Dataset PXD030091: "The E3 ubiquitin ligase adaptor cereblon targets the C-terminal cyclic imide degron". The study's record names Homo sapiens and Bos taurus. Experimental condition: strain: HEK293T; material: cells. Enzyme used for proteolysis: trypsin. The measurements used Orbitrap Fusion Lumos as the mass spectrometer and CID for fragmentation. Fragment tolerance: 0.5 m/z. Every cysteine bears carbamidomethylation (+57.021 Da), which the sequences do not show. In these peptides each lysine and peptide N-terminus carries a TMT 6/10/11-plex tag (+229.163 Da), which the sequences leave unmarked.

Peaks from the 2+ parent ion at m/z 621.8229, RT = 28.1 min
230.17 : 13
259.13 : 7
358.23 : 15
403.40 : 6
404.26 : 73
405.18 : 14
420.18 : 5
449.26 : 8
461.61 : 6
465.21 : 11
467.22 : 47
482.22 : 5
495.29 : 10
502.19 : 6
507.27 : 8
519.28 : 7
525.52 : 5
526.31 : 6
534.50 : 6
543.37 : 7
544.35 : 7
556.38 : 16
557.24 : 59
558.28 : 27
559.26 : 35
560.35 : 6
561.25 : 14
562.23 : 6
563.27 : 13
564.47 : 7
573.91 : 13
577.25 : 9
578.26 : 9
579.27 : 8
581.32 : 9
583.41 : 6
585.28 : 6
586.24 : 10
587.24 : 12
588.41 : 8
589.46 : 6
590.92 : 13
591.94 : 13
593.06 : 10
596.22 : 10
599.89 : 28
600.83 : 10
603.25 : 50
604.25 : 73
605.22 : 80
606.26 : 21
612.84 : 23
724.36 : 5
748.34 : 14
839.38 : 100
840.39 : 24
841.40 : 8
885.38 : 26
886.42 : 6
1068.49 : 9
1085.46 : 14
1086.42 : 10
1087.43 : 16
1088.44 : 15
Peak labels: 404.26 -> y3 +TQR, 519.28 -> y4 +D, 748.34 -> y6 +TQ, 885.38 -> y7 +H, 358.23 -> b1 +Q, 495.29 -> b2 +H, 596.22 -> b3 +T, 724.36 -> b4 +Q, 839.38 -> b5 +D, 420.18 -> b5(2+), 1068.49 -> b7 +TQ, 502.19 -> y4-NH3, 578.26 -> b3-H2O, 467.22 -> a2, 612.84 -> precursor-H2O(2+), 405.18 -> y3 iso1, 840.39 -> b5 iso1, 886.42 -> y7 iso1
Suggested sequence: QHTQDTQR
Reliability: 98%
Molecular formula: C47[13C]4H84N17[15N]O18
Monoisotopic mass: 1241.6316 Da
Precursor error: -0.2 ppm
From protein: HAUS augmin-like complex subunit 5 (HAUS5, O94927)
Protein positions: 117-124
Taxon: Homo sapiens
Neutral mass: 1241.631 Da
Order not fixed by the main ion series: T6-Q7